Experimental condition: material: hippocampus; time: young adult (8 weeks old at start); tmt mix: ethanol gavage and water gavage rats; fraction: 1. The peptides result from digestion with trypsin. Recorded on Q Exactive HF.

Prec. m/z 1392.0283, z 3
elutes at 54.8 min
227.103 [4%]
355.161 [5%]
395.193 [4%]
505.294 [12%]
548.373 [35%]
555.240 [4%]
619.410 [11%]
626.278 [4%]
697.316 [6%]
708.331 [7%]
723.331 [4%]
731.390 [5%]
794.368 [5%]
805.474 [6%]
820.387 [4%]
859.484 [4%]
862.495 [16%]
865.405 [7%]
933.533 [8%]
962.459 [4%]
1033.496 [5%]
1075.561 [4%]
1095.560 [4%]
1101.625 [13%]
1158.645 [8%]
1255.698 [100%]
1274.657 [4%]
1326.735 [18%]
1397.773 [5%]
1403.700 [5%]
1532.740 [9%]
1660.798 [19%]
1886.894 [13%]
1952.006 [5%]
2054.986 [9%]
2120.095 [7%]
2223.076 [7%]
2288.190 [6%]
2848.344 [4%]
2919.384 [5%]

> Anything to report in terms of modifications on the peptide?
Yep: a TMTpro tag on K5 and a TMTpro tag on K37.

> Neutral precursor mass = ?
4173.063 Da. Working: subtract the proton mass 1.00728 from the m/z, then multiply by 3.

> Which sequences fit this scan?
#1 AEPEK(tmtpro)SEGAAEEQPEPAPAPEQEAAAPGPAAGGEAPK(tmtpro), 99%

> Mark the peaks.
y2 at 548.37, y3 at 619.41, y5 at 805.47, y6 at 862.50, y7 at 933.53, y9 at 1101.63, y10 at 1158.65, y11 at 1255.70, y12 at 1326.74, y13 at 1397.77, y18 at 1952.01, y20 at 2120.10, y22 at 2288.19, b5 at 859.48, b7 at 1075.56, b10 at 1274.66, b11 at 1403.70, b12 at 1532.74, b13 at 1660.80, b15 at 1886.89, b17 at 2054.99, b19 at 2223.08, b25 at 2848.34, b26 at 2919.38, int EP at 227.10, int EQP at 355.16, int PEPA at 395.19, int PEQEA at 555.24, int PEQEAA at 626.28

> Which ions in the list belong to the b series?
b5, b7, b10, b11, b12, b13, b15, b17, b19, b25 and b26.